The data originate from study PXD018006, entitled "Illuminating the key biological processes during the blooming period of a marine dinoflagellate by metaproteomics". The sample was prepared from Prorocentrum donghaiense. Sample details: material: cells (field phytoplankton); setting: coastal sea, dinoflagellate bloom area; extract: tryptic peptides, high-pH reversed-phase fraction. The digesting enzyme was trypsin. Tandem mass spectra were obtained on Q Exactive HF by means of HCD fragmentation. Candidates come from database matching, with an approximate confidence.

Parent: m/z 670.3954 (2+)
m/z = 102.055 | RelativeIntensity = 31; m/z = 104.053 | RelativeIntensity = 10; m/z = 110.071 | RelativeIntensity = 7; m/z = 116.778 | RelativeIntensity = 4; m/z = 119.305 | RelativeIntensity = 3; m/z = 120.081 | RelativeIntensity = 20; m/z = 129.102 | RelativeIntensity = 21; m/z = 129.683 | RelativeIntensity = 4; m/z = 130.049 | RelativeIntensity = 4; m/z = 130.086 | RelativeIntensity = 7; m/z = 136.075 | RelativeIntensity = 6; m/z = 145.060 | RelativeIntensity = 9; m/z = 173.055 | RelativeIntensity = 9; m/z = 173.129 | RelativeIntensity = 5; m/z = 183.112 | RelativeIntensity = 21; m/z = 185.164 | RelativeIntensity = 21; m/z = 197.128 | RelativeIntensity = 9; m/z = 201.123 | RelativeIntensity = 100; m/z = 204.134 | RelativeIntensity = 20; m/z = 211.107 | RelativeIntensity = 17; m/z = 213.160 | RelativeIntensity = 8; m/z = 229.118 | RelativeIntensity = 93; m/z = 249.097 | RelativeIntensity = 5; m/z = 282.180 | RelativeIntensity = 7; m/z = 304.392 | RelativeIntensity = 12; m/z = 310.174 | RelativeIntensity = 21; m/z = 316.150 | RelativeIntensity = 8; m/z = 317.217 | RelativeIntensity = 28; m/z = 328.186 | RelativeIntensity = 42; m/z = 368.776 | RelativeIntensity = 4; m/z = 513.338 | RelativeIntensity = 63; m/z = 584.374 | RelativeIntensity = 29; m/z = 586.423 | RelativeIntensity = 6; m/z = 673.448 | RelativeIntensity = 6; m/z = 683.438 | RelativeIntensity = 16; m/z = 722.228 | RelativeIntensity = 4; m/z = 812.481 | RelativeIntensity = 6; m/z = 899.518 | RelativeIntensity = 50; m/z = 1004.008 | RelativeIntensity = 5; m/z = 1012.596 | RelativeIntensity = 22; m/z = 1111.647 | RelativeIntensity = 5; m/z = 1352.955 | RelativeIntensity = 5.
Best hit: EVVLSEVAPLVGK - 98%
Formula: C61H106N14O19
Theoretical neutral mass: 1338.7759 Da
Precursor error: +0.3 ppm
Explained intensity: 75%
Bond coverage: 8 of 12
Stretches of unproven order: E1-V2, P9-V11, G12-K13
Peaks accounted for: 204.134 [y2], 513.338 [y5], 584.374 [y6], 683.438 [y7], 812.481 [y8], 899.518 [y9], 1012.596 [y10], 229.118 [b2], 328.186 [b3], 129.102 [y1-H2O], 130.086 [y1-NH3], 211.107 [b2-H2O], 310.174 [b3-H2O], 102.055 [a1], 201.123 [a2], 185.164 [int(VL-CO)], 213.160 [int(VL)], 282.180 [int(APL)], 316.150 [int(SEV)]